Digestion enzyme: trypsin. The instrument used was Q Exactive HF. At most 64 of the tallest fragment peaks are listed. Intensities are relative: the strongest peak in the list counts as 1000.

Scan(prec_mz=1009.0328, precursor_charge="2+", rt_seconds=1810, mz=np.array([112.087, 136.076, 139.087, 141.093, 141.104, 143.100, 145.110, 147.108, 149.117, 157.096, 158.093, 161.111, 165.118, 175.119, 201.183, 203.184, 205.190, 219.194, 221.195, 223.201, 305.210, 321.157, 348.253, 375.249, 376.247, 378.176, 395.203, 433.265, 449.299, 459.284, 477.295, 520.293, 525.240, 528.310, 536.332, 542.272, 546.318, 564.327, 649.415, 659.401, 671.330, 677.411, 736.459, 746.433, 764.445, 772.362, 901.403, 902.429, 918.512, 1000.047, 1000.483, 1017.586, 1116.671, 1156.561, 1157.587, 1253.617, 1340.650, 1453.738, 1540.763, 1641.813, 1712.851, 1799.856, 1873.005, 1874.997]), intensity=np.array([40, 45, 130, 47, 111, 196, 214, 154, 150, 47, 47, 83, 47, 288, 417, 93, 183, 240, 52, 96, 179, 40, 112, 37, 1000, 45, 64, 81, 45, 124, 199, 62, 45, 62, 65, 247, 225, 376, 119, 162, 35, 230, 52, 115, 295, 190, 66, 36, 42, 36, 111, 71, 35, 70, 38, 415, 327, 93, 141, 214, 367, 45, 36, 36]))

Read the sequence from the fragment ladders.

The precursor ion (m/z 1009.0328, charge 2+) has a neutral mass of 2016.051 Da.

Take water plus a proton (19.018) as the start and read the y series from the C-terminus:
y1 175.119: +156.101 = R
y3 395.203: +220.084 = a mass that would fit G + Y
y4 542.272: +147.069 = F
y6 772.362: +230.090 = a mass that would fit E + T, or M + V
y7 901.403: +129.041 = E
y8 1000.483: +99.080 = V
y10 1156.561: +156.078 = a mass that would fit G + V
y11 1253.617: +97.056 = P
y12 1340.650: +87.033 = S
y13 1453.738: +113.088 = L/I
y14 1540.763: +87.025 = S
y15 1641.813: +101.050 = T
From the last y ion up to MH+: 375.25 = A with the terminal +304.21

b ions, from the N-terminus, starting at a proton (1.007):
b1 376.247: +375.240 = A with the terminal +304.21
b2 477.295: +101.048 = T
b3 564.327: +87.032 = S
b4 677.411: +113.084 = L/I
b5 764.445: +87.034 = S
b7 918.512: +154.067 = a mass that would fit G + P
b8 1017.586: +99.074 = V

From b 918.512, y 1156.561 and the neutral mass: 57.01 = G

What the steps support is (itraq8)-ATSLSPGVVE<gap 230.090>F<gap 220.084>R; they leave the rest open. L stands for leucine or isoleucine, which have the same mass.

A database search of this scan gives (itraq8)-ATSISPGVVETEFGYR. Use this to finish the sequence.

230.090 Da is TE, whose residues add up to 230.090.
220.084 Da is GY, whose residues add up to 220.085.
Total: 2016.047 Da calculated, 2016.051 Da from the precursor.

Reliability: very high
Peak identities: 376.247 b1, 1253.617 y11, 564.327 b3, 1340.650 y12, 764.445 b5, 175.119 y1, 542.272 y4, 677.411 b4, 546.318 b3-H2O, 1641.813 y15, 477.295 b2, 772.362 y6, 305.210 whole tag, 659.401 b4-H2O, 1540.763 y14, 459.284 b2-H2O, 649.415 a4, 746.433 b5-H2O, 348.253 a1, 1000.483 y8, 1453.738 y13, 1017.586 b8, 1156.561 y10, 901.403 y7, 536.332 a3, 395.203 y3, 157.096 int. GV, 158.093 y1-NH3, 449.299 a2, 136.076 Y immonium, 378.176 y3-NH3, 525.240 y4-NH3, 918.512 b7, 112.087 R-NH3 immonium, 321.157 y2-NH3